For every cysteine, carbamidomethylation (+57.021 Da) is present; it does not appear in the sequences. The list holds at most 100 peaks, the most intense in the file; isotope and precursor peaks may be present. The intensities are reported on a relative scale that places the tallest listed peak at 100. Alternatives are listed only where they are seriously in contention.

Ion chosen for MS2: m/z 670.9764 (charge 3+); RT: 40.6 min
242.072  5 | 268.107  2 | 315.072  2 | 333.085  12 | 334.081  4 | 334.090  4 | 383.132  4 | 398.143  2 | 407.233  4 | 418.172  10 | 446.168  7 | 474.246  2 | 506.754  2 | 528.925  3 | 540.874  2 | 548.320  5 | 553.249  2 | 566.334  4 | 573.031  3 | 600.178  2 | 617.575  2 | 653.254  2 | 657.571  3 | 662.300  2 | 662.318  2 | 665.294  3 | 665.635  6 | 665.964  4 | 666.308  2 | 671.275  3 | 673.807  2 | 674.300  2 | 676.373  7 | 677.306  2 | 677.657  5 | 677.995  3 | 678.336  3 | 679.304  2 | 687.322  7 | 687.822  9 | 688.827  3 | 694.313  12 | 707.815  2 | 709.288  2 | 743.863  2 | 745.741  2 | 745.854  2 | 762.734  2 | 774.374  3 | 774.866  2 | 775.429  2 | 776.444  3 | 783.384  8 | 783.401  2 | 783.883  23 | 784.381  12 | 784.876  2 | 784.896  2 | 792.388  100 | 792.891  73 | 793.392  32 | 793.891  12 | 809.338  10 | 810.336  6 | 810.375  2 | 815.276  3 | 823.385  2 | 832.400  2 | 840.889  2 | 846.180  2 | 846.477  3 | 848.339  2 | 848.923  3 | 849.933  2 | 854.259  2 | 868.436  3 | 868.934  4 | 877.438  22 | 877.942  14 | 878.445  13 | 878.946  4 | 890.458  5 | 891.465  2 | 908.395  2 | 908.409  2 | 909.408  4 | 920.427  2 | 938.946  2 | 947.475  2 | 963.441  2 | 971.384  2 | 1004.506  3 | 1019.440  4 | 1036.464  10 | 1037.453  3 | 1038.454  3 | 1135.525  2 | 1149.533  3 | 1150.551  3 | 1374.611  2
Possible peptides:
1. D(-h2o)CGIPLSHLQVDGGMTSNK (85%)
Elemental formula: C83H135N25O29S2 | Share of listed intensity explained: 65% | Bond coverage: 10 of 18 | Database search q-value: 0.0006 | Measured neutral mass: 2009.907 Da | Order not shown by the fragments: D1-C2, S7-L9, G14-K19
Peak labels:
b3: 315.072
int(PLSHLQ): 676.373
b13-NH3^2: 679.304
y13^2: 687.322
b13^2: 687.822
y7: 694.313
b14-NH3^2: 707.815
y14^2: 743.863
y15-H2O^2: 783.384
y15-NH3^2: 783.883
y15-NH3^2 iso1: 784.381
y15-NH3^2 iso2: 784.876
y15^2: 792.388
y15^2 iso1: 792.891
y15^2 iso2: 793.392
y15^2 iso3: 793.891
y8: 809.338
y8 iso1: 810.336
y16^2: 848.923
y17-H2O^2: 868.436
y17-NH3^2: 868.934
y17^2: 877.438
y17^2 iso1: 877.942
y17^2 iso2: 878.445
y17^2 iso3: 878.946
y9: 908.409
y10-NH3: 1019.440
y10: 1036.464

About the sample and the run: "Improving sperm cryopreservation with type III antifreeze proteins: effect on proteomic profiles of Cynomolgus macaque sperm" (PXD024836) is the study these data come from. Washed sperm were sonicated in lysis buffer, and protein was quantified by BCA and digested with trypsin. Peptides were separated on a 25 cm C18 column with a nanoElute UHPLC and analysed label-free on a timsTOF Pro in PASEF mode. Sample details: organism: Macaca fascicularis; material: sperm. Digestion was done with trypsin. Instrument for these spectra: timsTOF Pro.